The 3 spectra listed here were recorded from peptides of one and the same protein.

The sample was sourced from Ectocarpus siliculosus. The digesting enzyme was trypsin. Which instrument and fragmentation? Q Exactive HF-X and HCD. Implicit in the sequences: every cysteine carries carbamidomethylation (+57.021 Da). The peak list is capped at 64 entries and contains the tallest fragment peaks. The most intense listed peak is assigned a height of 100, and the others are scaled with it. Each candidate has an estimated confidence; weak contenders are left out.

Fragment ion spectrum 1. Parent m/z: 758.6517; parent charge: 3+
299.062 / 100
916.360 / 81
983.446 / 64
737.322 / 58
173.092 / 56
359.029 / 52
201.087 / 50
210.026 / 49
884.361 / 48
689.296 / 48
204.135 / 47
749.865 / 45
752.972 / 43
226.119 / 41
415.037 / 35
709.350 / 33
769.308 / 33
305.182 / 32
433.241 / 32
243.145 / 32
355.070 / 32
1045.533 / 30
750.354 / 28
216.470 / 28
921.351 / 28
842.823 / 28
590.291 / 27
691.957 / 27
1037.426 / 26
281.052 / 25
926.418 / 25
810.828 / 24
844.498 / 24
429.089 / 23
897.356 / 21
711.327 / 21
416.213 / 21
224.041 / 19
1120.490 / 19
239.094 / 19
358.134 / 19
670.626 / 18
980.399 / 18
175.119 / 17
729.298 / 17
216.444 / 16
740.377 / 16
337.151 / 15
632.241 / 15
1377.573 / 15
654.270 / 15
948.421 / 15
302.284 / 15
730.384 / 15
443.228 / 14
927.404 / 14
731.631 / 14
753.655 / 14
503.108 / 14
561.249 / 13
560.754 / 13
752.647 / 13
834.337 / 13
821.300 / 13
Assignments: 204.14: y2 +GK, 305.18: y3 +T, 433.24: y4 +Q, 711.33: y6 +YD, 926.42: y8 +SQ, 983.45: y9 +G, 1120.49: y10 +H, 560.75: y10²⁺, 1377.57: y12 +PC, 689.30: y12²⁺, 769.31: y13²⁺ +C, 842.82: y14²⁺ +M[Oxidation], 916.36: y15²⁺ +F, 980.40: y16²⁺ +K, 1037.43: y17²⁺ +N, 691.96: y17³⁺, 201.09: b2 +AE, 443.23: b4 +NK, 590.29: b5 +F, 737.32: b6 +M[Oxidation], 897.36: b7 +C, 921.35: b15²⁺, 416.21: y4-NH3, 810.83: y14-CH4SO²⁺, 884.36: y15-CH4SO²⁺, 173.09: a2, 752.65: precursor-H2O³⁺, 752.97: precursor-NH3³⁺, 243.15: internal NK
Best candidate: AENKFM[Oxidation]CPCHGSQYDQTGK, probability 0.99

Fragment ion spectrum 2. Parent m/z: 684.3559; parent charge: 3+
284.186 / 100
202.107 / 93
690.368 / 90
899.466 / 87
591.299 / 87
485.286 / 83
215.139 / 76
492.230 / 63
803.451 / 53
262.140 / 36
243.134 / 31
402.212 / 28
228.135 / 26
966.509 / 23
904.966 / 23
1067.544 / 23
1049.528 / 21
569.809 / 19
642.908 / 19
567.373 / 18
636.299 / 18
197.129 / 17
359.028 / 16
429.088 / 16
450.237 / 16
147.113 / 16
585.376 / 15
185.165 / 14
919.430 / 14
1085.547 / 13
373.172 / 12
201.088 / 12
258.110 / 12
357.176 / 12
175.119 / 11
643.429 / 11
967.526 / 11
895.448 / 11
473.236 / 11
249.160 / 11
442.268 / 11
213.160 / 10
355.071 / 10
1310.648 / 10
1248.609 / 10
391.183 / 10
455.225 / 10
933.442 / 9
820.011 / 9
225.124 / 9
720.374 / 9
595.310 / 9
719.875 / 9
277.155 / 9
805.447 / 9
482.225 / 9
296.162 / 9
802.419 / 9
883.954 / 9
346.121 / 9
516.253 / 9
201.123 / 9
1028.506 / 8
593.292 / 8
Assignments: 147.11: y1 +K, 262.14: y2 +D, 391.18: y3 +E, 492.23: y4 +T, 591.30: y5 +V, 690.37: y6 +V, 803.45: y7 +L, 966.51: y8 +Y, 569.81: y10²⁺ +AT, 1310.65: y12 +GD, 719.88: y13²⁺ +K, 904.97: y17²⁺, 243.13: b2 +EL, 1085.55: b11, 1248.61: b12 +Y, 373.17: y3-H2O, 225.12: b2-H2O, 296.16: b3-H2O, 482.23: b5-H2O, 595.31: b6-H2O, 215.14: a2, 185.17: internal LV-CO, 201.09: internal AE, 201.12: internal VT, 213.16: internal LV, 249.16: internal YL-CO, 258.11: internal AEG, 277.16: internal YL, 346.12: internal TED, 720.37: y13²⁺+i
Best candidate: ELAEGIKGDATYLVVTEDK, probability 0.99

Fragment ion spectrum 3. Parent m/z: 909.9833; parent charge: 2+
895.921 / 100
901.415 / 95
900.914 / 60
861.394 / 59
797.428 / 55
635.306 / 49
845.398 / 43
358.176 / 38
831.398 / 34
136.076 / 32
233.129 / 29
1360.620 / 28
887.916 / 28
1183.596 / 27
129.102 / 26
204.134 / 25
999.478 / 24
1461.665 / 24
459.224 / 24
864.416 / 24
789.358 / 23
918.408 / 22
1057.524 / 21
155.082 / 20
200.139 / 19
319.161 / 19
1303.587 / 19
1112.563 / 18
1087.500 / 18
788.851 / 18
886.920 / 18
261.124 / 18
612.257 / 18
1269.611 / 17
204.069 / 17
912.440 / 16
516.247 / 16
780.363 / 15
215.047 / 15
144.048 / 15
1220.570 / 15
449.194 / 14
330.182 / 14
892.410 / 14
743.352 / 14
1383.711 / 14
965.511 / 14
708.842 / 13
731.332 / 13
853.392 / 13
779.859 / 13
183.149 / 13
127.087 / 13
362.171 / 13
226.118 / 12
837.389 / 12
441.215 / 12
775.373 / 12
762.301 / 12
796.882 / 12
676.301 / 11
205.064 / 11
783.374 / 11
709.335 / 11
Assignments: 204.13: y2 +GK, 319.16: y3 +D, 912.44: y8, 999.48: y9 +S, 1112.56: y10 +L, 1183.60: y11 +A, 1383.71: y13 +SL, 797.43: y15²⁺ +PL, 155.08: b2 +GP, 226.12: b3 +A, 129.10: y1-H2O, 127.09: a2
Best candidate: GPAPLSLALSHVEEVDGK, probability 0.99

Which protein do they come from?
plastoquinol--plastocyanin reductase (PETC, D7FL45).

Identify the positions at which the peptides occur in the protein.
ELAEGIKGDATYLVVTEDK (125-143), AENKFMCPCHGSQYDQTGK (166-184), GPAPLSLALSHVEEVDGK (188-205).

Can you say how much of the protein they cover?
In residues: 56 of 224, or 25%.